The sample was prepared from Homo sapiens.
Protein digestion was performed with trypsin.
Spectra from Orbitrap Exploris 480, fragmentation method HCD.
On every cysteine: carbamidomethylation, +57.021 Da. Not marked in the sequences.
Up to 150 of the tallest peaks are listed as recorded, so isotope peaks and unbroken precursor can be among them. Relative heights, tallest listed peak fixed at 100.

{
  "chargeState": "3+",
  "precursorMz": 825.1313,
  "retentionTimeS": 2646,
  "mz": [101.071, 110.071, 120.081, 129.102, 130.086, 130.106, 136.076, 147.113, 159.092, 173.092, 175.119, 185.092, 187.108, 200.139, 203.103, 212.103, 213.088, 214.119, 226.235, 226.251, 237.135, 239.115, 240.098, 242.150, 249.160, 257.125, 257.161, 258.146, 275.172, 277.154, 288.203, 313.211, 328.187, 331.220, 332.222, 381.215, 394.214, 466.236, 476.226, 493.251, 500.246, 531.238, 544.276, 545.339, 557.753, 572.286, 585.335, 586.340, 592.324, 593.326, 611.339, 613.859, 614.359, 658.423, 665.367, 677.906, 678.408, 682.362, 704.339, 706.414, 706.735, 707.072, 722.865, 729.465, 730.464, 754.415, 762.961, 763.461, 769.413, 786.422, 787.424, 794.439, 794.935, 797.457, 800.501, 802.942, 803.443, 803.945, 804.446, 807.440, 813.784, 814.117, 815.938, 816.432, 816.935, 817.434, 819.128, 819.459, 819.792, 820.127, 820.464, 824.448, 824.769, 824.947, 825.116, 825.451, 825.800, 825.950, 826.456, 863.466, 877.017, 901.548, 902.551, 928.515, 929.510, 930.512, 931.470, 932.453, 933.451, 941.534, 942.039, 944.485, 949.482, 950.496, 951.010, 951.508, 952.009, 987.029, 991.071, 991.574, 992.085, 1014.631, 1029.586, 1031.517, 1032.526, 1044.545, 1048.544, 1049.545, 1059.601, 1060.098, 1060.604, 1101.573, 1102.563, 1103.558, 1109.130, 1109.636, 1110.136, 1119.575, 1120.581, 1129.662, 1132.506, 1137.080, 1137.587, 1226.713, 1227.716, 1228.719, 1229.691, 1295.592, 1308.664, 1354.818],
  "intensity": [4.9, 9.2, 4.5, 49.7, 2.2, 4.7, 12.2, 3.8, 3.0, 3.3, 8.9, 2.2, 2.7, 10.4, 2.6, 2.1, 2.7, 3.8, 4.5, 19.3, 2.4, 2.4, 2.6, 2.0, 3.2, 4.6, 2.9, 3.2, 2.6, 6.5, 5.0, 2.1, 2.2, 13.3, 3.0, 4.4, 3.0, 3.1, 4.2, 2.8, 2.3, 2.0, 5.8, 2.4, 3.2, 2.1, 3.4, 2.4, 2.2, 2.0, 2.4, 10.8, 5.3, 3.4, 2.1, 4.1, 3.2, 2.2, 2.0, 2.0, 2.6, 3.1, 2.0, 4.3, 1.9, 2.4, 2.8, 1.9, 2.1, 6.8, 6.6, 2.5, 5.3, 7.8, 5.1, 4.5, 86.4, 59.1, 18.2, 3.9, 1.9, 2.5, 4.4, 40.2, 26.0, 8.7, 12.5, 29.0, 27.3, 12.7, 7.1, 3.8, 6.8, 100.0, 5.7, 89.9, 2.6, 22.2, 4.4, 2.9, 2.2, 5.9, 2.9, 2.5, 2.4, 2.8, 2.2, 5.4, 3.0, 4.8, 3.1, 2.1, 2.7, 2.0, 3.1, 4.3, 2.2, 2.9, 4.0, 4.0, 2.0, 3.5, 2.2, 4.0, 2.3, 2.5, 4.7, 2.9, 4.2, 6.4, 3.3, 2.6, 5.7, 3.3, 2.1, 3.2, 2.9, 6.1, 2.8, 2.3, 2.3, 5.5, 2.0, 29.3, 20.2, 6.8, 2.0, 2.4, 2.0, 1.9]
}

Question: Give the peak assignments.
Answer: y(1) at 175.119, y(2) at 288.203, y(4) at 545.339, y(5) at 658.423, y(6) at 729.465, y(7) at 800.501, y(8) at 901.548, y(9) at 1014.631, y(10) at 1129.662, y(11) at 1226.713, y(11)(2+) at 613.859, y(12) at 1354.818, y(12)(2+) at 677.906, y(14)(2+) at 762.961, y(16)(2+) at 877.017, y(17)(2+) at 941.534, y(18)(2+) at 991.071, y(19)(2+) at 1059.601, y(19)(3+) at 706.735, y(20)(2+) at 1109.130, b(2) at 257.125, b(4) at 493.251, b(5) at 592.324, b(8) at 949.482, b(9) at 1048.544, b(10) at 1119.575, b(2)-H2O at 239.115, b(2)-NH3 at 240.098, b(4)-NH3 at 476.226, b(6)-NH3 at 704.339, b(7)-H2O at 816.432, b(8)-H2O at 931.470, b(8)-NH3 at 932.453, b(8)-H2O(2+) at 466.236, b(9)-NH3 at 1031.517, b(10)-H2O at 1101.573, b(10)-NH3 at 1102.563, a(1) at 101.071, prec-H2O(3+) at 819.128, prec-NH3(3+) at 819.459, internal-TA at 173.092, internal-PD-CO at 185.092, internal-AK at 200.139, internal-PD at 213.088, internal-VH at 237.135, internal-KE at 258.146, internal-LDV at 328.187, H immonium at 110.071, y(11)(2+)+i at 614.359, y(12)(2+)+i at 678.408, y(19)(3+)+i at 707.072, y(6)+i at 730.464, y(14)(2+)+i at 763.461, b(7)-H2O+i at 817.434, prec-NH3(3+)+i at 819.792, prec-NH3(3+)+2i at 820.127, prec-NH3(3+)+3i at 820.464, y(8)+i at 902.551, b(8)-NH3+i at 933.451, y(17)(2+)+i at 942.039, y(18)(2+)+i at 991.574, b(9)-NH3+i at 1032.526, b(9)+i at 1049.545, y(19)(2+)+i at 1060.098, y(19)(2+)+2i at 1060.604, b(10)-NH3+i at 1103.558, y(20)(2+)+i at 1109.636, y(20)(2+)+2i at 1110.136, b(10)+i at 1120.581, y(11)+i at 1227.716, y(11)+2i at 1228.719

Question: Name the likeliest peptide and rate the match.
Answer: QQVHVELDVAKPDLTAALKEIR 99%